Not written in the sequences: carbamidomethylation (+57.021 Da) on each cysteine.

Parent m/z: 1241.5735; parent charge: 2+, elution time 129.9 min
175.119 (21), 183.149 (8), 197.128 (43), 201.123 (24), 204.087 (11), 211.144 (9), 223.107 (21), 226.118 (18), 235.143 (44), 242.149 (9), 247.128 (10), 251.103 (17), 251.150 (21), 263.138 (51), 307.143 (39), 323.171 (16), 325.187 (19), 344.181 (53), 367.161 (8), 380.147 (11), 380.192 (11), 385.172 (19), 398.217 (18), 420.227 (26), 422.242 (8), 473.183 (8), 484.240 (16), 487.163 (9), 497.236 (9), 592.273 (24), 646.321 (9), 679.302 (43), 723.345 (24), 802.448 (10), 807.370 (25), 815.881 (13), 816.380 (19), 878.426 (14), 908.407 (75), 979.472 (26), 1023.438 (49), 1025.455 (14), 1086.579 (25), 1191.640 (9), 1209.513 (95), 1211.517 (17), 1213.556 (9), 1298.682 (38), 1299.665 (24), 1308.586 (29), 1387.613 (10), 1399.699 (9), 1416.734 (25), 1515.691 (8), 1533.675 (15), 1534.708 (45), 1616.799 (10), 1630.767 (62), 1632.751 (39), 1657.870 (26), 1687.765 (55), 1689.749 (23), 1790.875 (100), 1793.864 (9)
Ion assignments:
y2 +CK: 307.143
y3 +L: 420.227
y5 +GD: 592.273
y6 +S: 679.302
y7 +Q: 807.370
y8 +T: 908.407
y9 +D: 1023.438
y10 +W: 1209.513
y11 +V: 1308.586
y13 +PQ: 1533.675
y14 +P: 1630.767
y14^2: 815.881
y15 +G: 1687.765
b2 +YV: 263.138
y13-H2O: 1515.691
b7-H2O: 646.321
a2: 235.143
internal VT: 201.123
internal PQ: 226.118
internal PPQ: 323.171
internal PQV: 325.187
internal GPPQ: 380.192
internal PPQVWD: 723.345
y14^2 13C: 816.380
Best match: YVVTGSGMGPPQVWDTQSGDLCK - 99%
Elemental formula: C107H164N28O36S2
Calculated monoisotopic mass: 2481.1304 Da
Precursor error: +0.8 ppm
Matched intensity: 49%
Cleavages seen: 13 of 22

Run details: Species sampled: Schistosoma mansoni. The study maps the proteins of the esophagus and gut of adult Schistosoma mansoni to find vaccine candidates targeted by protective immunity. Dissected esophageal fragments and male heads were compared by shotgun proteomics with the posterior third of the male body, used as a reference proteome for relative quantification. Experimental condition: material: male posterior third (back end); time: adult, 45 days after mouse infection; sex: male. Enzymatic digestion was performed using trypsin.